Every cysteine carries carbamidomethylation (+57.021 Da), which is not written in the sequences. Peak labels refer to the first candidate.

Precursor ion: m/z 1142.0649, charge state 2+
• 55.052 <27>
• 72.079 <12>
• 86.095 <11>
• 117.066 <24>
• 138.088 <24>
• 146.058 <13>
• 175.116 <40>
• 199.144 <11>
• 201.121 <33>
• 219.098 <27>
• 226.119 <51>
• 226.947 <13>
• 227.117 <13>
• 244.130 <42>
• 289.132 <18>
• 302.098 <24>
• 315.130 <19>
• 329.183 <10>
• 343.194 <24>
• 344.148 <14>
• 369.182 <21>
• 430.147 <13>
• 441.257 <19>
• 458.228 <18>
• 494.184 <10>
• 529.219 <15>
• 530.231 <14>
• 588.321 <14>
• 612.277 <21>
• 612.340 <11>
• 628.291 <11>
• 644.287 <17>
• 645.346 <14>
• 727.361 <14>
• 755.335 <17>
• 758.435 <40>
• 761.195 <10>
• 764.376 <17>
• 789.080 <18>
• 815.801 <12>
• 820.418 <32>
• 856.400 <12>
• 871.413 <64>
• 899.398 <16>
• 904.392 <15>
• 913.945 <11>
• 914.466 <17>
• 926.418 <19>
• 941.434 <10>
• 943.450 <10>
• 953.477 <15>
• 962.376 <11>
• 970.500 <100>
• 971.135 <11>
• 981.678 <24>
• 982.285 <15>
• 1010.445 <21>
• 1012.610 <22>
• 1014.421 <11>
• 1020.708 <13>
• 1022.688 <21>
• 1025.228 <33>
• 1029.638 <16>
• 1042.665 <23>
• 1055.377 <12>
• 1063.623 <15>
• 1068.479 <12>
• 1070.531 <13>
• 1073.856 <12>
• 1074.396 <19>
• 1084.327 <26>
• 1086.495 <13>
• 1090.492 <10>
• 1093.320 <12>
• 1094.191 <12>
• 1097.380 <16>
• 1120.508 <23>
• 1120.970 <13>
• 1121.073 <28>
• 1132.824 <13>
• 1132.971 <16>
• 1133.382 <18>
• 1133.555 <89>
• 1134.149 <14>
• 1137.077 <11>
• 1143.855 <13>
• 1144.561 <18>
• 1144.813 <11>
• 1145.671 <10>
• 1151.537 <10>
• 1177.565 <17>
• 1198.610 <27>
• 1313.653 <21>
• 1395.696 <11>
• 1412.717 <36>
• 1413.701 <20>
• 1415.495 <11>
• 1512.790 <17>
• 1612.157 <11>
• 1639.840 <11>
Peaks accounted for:
175.12: y1 +R
588.32: y4 +YLH
645.35: y5 +G
758.44: y6 +I
1313.65: y11
1412.72: y12 +V
1639.84: y14 +QV
820.42: y14 2+
244.13: b2 +[+43.0058]-TV
343.19: b3 +V
458.23: b4 +D
644.29: b6 +GE
871.41: b8 +QV
970.50: b9 +V
1198.61: b11 +DL
953.48: y8-NH3
1395.70: y12-NH3
226.12: b2-H2O
755.34: b7-NH3
1068.48: b10-NH3
117.07: a1
1133.56: precursor-NH3 2+
302.10: internal DGE
315.13: internal GEQ
72.08: V immonium
86.10: L/I immonium
Candidates, best first:
1. [+43.0058]-TVVDGEQVVDLDPDIGYLHR 0.90
Formula: C99H155N27O35
Monoisotopic mass: 2282.1179 Da
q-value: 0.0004
Species: Haloferax mediterranei
Precursor neutral mass: 2282.115 Da

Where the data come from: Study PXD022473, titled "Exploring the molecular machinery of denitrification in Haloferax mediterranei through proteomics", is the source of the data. In terms of species, the sample is from Haloferax mediterranei ATCC 33500. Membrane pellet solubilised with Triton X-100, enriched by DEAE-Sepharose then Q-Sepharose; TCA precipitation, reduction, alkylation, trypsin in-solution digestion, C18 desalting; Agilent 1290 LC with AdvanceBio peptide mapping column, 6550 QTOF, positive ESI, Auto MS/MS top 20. The peptides come from proteins digested with trypsin. Frag. method: CID.